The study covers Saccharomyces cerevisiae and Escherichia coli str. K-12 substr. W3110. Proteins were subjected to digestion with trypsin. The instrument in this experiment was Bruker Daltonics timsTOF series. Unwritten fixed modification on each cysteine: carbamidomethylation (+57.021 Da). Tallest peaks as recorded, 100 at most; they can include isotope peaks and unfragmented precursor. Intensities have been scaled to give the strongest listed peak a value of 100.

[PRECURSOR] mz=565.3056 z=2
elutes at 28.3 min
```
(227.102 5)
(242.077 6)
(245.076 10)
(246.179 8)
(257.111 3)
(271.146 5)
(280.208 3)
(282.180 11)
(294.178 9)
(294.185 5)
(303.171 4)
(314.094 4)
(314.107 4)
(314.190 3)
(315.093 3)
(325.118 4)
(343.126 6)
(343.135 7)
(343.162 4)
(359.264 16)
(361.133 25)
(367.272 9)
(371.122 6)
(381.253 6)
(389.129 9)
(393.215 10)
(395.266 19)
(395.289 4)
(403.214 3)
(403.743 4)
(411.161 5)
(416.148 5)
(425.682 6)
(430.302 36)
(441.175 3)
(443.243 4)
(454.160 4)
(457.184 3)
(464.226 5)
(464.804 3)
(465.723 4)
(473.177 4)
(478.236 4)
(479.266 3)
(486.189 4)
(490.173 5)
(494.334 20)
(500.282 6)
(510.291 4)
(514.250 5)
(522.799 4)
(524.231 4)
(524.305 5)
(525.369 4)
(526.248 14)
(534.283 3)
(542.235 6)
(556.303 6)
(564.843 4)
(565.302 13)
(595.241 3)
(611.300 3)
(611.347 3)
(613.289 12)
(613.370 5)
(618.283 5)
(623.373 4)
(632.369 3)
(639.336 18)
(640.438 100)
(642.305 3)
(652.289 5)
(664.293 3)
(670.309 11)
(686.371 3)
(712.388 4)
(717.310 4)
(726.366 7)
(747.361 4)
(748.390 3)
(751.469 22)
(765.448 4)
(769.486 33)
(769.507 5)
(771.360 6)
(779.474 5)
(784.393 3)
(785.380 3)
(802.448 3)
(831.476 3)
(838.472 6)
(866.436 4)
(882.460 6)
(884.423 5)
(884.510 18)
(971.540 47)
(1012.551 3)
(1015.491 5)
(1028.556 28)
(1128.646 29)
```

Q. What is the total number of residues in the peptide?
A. Residue count: 11.

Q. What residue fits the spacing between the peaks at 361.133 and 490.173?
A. Observed difference: 129.040. Matching residue: glutamate (E). Residue mass: 129.043.

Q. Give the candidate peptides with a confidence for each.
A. {"TGSDEPLALVK": "99%"}

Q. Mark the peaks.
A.
ion	m/z
internal EP	227.102
internal DE	245.076
y2	246.179
internal PLA	282.180
b4-H2O	343.126
y3	359.264
b4	361.133
internal GSDE	389.129
internal PLAL	395.266
y4	430.302
b5	490.173
internal PLALV	494.334
p-H2O(2+)	556.303
y6	640.438
y7-H2O	751.469
y7	769.486
b8	771.360
b9-H2O	866.436
b9	884.423
y8	884.510
y9	971.540
y10	1028.556